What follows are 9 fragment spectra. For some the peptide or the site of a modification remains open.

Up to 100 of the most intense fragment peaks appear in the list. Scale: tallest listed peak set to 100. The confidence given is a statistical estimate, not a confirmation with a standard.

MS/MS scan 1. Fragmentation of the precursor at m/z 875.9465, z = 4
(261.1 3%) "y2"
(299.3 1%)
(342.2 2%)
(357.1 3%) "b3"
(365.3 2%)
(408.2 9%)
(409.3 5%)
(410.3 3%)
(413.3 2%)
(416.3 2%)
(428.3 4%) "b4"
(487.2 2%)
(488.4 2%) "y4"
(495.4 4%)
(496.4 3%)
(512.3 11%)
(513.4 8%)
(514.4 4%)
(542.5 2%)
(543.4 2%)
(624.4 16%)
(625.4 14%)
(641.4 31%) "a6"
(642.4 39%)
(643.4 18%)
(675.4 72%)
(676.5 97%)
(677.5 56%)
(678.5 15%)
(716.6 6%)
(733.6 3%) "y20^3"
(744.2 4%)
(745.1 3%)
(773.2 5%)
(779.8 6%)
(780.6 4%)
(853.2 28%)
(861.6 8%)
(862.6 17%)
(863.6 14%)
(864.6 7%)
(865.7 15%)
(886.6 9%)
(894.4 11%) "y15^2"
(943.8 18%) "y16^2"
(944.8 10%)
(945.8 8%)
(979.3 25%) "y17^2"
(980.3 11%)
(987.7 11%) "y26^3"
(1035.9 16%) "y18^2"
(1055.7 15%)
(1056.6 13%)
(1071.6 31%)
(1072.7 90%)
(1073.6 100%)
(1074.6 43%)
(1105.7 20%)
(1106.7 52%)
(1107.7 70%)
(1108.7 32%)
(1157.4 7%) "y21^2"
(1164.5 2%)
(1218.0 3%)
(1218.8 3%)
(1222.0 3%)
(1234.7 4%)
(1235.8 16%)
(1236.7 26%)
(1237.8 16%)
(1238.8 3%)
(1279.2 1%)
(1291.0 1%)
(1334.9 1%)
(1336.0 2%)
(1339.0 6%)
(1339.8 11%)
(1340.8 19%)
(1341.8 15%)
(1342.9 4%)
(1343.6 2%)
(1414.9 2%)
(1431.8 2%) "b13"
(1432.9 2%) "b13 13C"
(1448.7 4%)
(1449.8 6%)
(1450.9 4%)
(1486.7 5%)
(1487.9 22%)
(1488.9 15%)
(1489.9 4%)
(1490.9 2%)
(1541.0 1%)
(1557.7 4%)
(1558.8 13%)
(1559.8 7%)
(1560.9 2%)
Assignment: [Carbamyl]-AIEALKEFNEDGALAVLQQFKDSDLSHVQNK
Estimated confidence: fairly high

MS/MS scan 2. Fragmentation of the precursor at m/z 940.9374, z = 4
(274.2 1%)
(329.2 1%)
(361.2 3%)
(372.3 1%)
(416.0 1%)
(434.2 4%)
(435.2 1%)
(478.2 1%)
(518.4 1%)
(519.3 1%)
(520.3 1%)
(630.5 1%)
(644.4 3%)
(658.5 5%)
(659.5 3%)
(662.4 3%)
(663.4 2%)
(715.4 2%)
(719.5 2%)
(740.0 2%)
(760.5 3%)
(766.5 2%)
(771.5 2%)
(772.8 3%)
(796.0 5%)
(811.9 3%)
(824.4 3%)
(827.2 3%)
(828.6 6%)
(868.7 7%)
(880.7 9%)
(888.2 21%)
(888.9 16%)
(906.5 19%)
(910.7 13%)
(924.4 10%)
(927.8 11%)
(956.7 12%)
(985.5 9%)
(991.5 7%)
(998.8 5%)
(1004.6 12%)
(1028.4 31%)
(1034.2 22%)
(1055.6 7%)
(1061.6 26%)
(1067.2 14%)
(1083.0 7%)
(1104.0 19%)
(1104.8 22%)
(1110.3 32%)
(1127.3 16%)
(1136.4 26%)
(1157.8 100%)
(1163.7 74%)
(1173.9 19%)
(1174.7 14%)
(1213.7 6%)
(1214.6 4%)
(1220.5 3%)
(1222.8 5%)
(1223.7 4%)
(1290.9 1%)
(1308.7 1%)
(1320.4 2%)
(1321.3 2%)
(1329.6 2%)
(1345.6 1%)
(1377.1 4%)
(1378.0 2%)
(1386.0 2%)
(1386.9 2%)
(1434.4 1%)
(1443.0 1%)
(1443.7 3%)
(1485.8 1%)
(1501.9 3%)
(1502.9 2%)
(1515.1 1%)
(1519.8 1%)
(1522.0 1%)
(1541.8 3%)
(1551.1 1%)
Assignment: not identified

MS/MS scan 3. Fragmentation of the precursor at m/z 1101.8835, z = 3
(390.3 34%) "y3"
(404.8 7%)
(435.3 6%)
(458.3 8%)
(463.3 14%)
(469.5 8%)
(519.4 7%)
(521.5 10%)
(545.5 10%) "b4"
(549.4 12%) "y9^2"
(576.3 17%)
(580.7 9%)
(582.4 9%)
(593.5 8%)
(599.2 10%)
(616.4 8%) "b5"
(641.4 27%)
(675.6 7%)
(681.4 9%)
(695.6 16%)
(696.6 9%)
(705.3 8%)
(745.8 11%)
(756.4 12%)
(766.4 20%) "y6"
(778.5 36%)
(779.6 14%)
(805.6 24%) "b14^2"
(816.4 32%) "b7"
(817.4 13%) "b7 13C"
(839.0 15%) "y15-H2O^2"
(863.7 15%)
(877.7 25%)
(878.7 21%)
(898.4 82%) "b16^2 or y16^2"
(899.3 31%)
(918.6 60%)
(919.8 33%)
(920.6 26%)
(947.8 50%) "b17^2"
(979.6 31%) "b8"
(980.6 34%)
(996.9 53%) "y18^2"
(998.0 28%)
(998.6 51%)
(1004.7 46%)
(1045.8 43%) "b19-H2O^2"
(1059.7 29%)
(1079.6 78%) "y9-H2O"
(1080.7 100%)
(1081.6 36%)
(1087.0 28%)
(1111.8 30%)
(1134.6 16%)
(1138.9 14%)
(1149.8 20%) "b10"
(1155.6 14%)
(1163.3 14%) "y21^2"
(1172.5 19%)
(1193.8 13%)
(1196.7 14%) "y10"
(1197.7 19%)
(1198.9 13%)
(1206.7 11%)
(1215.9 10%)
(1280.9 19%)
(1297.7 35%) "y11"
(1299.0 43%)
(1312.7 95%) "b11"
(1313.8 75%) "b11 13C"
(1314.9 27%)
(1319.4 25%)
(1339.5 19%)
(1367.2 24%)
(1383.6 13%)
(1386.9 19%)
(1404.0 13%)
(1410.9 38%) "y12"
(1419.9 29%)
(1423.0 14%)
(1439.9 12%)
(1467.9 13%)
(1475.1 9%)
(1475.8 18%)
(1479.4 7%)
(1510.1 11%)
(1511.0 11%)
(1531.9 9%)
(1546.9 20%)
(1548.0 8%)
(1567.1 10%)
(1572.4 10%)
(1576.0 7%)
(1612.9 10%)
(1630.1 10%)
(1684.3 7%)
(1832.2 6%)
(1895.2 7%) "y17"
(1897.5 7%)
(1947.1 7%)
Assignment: [Carbamyl]-MKEIAEAYLGYPVTNAVITVPAYFNDSQR
Estimated confidence: fairly high

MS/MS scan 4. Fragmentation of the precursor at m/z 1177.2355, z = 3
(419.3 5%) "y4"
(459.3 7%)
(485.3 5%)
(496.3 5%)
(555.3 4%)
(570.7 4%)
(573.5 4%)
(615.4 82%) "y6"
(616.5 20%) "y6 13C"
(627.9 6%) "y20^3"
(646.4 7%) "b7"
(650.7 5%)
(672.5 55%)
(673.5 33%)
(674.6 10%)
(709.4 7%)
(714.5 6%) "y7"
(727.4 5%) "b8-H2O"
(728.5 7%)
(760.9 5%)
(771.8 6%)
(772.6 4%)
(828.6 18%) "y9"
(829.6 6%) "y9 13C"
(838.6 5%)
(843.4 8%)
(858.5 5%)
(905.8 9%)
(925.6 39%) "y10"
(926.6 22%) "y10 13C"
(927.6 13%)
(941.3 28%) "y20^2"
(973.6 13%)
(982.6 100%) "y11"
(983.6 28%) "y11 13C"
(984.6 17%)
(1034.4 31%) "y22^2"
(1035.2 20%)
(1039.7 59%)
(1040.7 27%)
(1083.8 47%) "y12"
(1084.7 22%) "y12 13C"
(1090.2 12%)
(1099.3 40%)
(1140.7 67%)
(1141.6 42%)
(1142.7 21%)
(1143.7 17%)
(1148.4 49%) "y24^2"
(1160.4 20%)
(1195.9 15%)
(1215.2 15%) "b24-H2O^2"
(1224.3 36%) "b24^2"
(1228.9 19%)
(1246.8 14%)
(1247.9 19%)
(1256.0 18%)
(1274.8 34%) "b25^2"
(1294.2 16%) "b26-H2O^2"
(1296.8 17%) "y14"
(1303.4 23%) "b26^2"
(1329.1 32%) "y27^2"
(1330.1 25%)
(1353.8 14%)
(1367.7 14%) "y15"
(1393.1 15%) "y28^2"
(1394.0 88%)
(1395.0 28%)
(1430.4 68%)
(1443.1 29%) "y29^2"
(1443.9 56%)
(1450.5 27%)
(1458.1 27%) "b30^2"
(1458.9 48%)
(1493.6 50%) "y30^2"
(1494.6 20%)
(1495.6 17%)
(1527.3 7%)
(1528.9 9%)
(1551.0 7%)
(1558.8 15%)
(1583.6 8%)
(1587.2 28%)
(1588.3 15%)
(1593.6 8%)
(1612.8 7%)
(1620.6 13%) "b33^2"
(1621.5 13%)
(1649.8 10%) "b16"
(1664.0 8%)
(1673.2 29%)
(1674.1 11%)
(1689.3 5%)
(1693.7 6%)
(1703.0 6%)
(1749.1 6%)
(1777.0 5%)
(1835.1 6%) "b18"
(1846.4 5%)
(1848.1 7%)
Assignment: SVGDGETVEFDVVEGEKGAE[Carbamidomethyl]AANVTGPGGVPVQGSK
Estimated confidence: low
Competing matches: SVGDGETVEFDVVEGE[Carbamidomethyl]KGAEAANVTGPGGVPVQGSK (very low)

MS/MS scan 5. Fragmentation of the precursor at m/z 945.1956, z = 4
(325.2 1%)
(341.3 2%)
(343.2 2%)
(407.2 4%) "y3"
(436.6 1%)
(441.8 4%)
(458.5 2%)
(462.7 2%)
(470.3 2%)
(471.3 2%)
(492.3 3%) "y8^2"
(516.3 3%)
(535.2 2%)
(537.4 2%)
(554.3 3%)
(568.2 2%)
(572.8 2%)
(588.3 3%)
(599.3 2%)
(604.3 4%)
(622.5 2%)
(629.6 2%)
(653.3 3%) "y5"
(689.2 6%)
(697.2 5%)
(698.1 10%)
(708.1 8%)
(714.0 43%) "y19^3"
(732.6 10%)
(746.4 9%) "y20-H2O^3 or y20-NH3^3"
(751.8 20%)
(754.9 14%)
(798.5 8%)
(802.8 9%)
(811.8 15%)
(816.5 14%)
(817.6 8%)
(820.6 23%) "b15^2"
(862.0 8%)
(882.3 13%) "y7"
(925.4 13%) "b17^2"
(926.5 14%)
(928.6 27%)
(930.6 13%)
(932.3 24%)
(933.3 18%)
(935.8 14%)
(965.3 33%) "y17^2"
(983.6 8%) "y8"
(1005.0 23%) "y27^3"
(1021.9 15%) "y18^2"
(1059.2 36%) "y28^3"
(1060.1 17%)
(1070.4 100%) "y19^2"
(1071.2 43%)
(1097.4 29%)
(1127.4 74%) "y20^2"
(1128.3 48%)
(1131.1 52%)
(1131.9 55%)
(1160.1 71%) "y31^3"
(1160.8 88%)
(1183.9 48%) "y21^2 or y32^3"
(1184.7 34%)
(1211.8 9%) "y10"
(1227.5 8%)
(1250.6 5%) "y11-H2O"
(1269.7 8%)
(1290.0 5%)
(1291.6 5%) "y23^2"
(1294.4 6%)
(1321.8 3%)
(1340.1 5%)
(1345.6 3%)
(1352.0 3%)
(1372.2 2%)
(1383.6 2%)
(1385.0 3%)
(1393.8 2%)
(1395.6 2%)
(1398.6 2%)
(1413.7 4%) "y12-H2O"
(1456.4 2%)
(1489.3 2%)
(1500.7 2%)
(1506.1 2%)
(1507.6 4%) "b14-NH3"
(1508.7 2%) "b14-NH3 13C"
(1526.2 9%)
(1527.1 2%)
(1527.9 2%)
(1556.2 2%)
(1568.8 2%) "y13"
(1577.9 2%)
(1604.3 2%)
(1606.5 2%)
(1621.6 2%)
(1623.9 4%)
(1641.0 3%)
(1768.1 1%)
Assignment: NNASTDYDLSDKSIN[Deamidated]PLGGFVHYGEVTNDFVM[Oxidation]LK
Estimated confidence: very low
Competing matches: N[Deamidated]NASTDYDLSDKSINPLGGFVHYGEVTNDFVM[Oxidation]LK (very low); NN[Deamidated]ASTDYDLSDKSINPLGGFVHYGEVTNDFVM[Oxidation]LK (very low)

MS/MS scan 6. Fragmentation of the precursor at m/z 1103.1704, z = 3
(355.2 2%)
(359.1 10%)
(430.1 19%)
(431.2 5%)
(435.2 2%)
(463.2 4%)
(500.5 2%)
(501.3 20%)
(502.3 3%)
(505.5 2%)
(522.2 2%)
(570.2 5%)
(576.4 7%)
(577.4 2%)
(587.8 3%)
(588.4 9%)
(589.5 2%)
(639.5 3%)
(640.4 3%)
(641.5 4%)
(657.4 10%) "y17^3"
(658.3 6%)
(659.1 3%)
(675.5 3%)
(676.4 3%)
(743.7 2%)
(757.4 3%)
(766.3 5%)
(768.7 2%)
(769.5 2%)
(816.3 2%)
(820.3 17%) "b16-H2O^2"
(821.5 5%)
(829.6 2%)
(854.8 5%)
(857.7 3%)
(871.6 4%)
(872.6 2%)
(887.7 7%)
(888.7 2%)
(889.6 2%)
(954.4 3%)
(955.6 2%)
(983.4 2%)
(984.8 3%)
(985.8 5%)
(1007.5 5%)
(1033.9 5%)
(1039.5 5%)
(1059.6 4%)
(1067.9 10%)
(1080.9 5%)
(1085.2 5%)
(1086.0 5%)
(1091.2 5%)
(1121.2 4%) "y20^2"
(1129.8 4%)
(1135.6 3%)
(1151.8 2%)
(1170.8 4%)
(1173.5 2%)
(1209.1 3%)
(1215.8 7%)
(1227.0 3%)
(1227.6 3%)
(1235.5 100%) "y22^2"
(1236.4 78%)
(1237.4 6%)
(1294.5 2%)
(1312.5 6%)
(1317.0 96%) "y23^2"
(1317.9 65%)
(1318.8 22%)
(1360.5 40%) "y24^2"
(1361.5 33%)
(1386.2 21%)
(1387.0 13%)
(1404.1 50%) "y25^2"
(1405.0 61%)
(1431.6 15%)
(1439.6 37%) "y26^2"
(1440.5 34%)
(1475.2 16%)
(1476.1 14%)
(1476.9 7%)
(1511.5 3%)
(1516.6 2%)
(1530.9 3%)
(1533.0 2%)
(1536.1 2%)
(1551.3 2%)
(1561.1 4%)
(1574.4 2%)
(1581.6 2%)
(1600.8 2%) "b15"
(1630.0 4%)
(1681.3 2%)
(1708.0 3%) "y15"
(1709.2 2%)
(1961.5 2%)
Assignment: [Carbamyl]-MNAAASSYPMASLYVGDLHSDVTEAMLYEK
Estimated confidence: very low

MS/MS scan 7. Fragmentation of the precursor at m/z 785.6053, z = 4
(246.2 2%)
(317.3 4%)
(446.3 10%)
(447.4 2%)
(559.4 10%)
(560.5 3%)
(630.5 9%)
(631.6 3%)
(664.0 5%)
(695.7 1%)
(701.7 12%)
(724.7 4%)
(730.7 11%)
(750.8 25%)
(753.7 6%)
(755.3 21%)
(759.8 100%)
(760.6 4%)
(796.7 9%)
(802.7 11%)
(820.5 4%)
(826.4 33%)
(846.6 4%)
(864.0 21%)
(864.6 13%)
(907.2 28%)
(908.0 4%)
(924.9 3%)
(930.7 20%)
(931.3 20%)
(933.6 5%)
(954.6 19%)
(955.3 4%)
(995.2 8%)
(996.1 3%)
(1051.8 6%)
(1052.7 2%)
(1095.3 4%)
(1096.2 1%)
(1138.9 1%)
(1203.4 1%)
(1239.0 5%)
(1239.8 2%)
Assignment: no peptide assigned

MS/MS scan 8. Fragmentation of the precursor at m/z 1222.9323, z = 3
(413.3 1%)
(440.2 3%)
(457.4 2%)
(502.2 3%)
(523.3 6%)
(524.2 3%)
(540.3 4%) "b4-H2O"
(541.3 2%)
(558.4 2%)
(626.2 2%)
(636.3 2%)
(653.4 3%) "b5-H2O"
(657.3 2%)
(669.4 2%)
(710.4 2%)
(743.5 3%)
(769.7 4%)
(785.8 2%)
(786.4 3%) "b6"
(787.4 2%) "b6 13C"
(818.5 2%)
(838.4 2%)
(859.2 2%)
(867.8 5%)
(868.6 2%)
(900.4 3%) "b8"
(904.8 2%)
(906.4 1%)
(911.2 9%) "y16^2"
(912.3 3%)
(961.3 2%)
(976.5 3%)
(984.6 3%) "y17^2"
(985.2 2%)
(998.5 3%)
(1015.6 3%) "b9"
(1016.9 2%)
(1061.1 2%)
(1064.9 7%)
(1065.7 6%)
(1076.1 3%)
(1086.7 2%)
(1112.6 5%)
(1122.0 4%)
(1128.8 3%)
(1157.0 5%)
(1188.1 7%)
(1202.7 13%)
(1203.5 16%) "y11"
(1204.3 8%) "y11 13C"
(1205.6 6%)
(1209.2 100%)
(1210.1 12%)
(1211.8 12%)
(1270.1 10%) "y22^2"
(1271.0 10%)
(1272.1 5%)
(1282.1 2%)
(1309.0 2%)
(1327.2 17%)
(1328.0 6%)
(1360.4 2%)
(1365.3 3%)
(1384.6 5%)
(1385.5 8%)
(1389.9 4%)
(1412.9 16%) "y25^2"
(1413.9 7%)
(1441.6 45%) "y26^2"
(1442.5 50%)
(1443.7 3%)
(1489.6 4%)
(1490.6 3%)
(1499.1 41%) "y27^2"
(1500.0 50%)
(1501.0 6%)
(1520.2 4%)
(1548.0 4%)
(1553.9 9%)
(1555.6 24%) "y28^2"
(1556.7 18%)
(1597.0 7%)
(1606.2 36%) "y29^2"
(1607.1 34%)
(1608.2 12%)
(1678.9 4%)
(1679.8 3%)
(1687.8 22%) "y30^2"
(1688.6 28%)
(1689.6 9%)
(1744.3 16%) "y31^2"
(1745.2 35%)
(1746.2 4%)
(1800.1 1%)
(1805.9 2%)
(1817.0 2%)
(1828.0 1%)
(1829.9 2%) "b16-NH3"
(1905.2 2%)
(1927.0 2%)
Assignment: [Carbamyl]-HLYTLDGGDIINALC[Carbamidomethyl]FSPNRYWLC[Carbamidomethyl]AATGPSIK
Estimated confidence: fairly high

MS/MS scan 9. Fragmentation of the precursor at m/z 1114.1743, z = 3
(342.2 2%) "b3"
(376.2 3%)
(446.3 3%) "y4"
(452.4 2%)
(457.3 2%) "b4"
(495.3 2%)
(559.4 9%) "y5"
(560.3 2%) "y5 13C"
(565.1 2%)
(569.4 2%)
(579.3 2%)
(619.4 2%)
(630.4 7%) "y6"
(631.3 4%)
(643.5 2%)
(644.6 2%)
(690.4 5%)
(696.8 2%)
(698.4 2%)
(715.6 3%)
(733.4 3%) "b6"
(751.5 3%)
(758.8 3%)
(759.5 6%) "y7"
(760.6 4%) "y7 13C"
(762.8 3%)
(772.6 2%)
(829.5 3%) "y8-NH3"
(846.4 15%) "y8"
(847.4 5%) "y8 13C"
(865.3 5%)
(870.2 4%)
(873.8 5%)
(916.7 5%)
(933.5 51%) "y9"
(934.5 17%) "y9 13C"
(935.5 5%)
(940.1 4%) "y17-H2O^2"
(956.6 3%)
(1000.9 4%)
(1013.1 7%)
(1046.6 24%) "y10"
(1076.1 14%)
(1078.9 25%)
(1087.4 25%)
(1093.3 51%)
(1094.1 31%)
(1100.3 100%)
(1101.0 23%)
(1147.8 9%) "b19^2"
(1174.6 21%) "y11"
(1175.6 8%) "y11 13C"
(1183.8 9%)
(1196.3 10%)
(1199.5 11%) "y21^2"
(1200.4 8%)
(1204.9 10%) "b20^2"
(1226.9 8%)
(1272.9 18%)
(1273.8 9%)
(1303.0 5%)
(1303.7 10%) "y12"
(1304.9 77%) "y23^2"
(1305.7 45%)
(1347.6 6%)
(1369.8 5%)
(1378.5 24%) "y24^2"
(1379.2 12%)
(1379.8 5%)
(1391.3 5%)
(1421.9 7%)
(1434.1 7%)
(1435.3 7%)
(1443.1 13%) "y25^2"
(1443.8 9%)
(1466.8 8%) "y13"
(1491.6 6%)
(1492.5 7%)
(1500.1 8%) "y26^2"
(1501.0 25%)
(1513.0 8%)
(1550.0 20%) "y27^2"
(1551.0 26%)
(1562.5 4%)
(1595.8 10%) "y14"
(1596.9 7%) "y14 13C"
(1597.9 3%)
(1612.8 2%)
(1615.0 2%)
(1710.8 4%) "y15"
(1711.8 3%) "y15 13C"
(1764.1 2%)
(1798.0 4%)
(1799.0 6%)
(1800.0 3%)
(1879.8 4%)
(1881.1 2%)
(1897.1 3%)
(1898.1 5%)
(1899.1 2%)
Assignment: AK[Carbamyl]VDEFPLC[Carbamidomethyl]GHM[Oxidation]VSDEYEQLSSEALEAAR
Estimated confidence: low
Competing matches: [Carbamyl]-AKVDEFPLC[Carbamidomethyl]GHM[Oxidation]VSDEYEQLSSEALEAAR (low)

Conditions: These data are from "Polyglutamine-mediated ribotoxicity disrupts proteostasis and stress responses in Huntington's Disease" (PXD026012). The study's record names Homo sapiens and Mus musculus. Polysome or detergent-resistant aggregate proteins precipitated with methanol-chloroform, reduced, alkylated and trypsin digested in urea. Peptides were separated by nanoLC on a C18 EASY-Spray column and analysed by data-dependent MS/MS on a Q Exactive Plus or Orbitrap Elite. The peptides come from proteins digested with trypsin. Fragments were measured at unit resolution, so match them within 0.5 m/z.